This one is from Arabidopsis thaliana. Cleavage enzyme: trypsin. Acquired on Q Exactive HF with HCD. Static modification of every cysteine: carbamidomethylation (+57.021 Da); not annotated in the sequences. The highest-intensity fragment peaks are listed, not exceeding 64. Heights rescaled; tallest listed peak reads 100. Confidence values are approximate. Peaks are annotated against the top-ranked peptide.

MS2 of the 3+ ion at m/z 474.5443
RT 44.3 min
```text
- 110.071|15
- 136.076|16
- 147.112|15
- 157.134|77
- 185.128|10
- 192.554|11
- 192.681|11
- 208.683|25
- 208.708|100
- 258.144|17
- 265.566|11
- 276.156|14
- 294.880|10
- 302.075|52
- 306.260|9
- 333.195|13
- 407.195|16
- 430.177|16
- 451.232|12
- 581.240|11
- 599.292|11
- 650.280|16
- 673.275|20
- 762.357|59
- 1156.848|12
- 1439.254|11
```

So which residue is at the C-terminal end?
Lysine, K.

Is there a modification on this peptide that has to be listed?
No, nothing to report.

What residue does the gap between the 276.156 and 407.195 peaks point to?
gap=131.039; residue=methionine (M); residue mass=131.040

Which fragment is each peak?
110.071 immonium H; 147.112 y1; 258.144 y2-H2O; 276.156 y2; 407.195 y3; 581.240 y9++; 650.280 y5; 673.275 b5

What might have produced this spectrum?
IFHDCVNEMEK (99%)

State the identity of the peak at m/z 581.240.
m/z 581.240 = y9++; the last 9 residues (HDCVNEMEK), charge 2+.